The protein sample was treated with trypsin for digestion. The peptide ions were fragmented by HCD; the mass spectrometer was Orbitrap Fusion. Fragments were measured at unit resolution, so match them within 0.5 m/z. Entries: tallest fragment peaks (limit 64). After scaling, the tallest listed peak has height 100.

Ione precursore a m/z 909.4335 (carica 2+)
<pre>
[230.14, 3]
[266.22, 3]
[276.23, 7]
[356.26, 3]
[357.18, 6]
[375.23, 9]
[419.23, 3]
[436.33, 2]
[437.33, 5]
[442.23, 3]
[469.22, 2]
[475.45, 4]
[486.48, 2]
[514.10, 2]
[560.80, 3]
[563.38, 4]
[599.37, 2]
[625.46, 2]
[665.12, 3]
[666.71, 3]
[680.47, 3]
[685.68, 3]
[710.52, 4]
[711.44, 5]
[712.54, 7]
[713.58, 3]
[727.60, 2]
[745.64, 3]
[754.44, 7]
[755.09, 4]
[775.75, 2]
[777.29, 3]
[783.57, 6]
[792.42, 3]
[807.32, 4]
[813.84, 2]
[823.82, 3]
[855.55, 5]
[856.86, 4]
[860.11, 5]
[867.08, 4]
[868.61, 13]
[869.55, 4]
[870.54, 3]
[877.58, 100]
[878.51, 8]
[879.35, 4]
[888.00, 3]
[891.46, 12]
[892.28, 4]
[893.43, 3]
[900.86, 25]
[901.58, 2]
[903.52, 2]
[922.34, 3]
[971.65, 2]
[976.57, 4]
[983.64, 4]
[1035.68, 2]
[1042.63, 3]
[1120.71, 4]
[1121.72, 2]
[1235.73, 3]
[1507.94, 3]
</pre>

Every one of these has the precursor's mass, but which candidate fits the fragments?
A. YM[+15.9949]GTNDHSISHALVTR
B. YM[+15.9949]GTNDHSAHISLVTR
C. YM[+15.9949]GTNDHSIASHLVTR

C, sequence YM[+15.9949]GTNDHSIASHLVTR. Totals of matched b and y ions: 12 for A, 10 for B and 14 for C.

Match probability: 99%
Peak identities: y2 = 276.23; y3 = 375.23; b4 = 469.22; y5 = 625.46; y6 = 712.54; y6 13C = 713.58; y14++ = 754.44; y7 = 783.57; a7 = 807.32; b8 = 922.34; y9 = 983.64; y10 = 1120.71; y10 13C = 1121.72; y11 = 1235.73; y14 = 1507.94